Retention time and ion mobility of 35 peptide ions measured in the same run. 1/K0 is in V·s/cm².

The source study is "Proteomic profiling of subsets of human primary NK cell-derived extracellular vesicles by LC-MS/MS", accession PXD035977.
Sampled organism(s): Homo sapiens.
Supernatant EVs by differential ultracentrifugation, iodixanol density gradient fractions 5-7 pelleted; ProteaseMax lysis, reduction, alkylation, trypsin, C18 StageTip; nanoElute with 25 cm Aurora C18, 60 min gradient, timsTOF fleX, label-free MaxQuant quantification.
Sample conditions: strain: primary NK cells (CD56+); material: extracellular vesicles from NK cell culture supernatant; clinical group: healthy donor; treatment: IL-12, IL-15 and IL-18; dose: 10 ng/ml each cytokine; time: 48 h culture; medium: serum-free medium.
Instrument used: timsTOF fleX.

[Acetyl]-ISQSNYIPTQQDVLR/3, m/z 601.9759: 28.6 min, 1/K0 0.880
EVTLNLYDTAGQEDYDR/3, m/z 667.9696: 30.8 min, 1/K0 0.939
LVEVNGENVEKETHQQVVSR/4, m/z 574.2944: 16.9 min, 1/K0 0.880
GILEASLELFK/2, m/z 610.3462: 49.7 min, 1/K0 0.935
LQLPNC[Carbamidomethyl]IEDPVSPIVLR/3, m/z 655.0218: 46.6 min, 1/K0 0.926
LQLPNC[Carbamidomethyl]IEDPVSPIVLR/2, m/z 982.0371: 46.6 min, 1/K0 1.179
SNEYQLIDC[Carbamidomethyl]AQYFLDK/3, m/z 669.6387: 46.2 min, 1/K0 0.902
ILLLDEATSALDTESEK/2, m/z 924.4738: 44.7 min, 1/K0 1.149
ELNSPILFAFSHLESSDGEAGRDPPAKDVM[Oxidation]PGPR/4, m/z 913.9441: 40.2 min, 1/K0 1.069
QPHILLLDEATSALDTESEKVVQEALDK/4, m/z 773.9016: 55.6 min, 1/K0 0.983
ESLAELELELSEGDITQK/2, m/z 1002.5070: 46.6 min, 1/K0 1.167
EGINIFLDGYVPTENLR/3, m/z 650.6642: 49.8 min, 1/K0 0.905
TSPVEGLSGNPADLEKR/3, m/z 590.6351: 21.2 min, 1/K0 0.870
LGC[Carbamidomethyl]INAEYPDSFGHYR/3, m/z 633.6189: 25.2 min, 1/K0 0.915
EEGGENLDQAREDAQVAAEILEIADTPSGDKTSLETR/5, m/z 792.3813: 48.5 min, 1/K0 0.998
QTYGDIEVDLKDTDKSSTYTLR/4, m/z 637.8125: 27.3 min, 1/K0 0.911
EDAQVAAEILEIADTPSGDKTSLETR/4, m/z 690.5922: 42.3 min, 1/K0 0.949
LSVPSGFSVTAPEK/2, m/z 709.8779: 29.4 min, 1/K0 0.999
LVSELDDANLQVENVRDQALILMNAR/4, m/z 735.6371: 49.6 min, 1/K0 0.971
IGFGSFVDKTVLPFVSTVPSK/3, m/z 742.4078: 51.1 min, 1/K0 0.923
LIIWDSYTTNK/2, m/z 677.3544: 31.1 min, 1/K0 0.960
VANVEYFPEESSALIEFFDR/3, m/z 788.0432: 57.5 min, 1/K0 1.043
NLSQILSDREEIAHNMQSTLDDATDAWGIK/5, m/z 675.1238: 50.4 min, 1/K0 0.930
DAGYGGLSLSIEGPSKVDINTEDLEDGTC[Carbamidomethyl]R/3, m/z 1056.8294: 41.2 min, 1/K0 1.060
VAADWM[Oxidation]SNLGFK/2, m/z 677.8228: 29.8 min, 1/K0 0.954
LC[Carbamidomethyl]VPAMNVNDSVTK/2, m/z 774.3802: 26.8 min, 1/K0 1.010
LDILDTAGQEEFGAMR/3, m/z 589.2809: 40.1 min, 1/K0 0.861
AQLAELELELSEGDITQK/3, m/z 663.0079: 41.9 min, 1/K0 0.933
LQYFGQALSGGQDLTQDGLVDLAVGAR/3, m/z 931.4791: 52.5 min, 1/K0 1.153
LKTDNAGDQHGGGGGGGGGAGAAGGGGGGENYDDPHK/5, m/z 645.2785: 7.8 min, 1/K0 0.900
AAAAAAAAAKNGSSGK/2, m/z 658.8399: 10.2 min, 1/K0 1.030
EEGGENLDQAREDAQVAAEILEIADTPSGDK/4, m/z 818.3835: 51.1 min, 1/K0 1.018
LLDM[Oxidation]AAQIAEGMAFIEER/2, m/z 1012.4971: 51.2 min, 1/K0 1.187
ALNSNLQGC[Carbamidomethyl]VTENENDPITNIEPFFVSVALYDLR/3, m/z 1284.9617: 63.9 min, 1/K0 1.182
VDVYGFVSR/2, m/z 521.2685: 26.9 min, 1/K0 0.864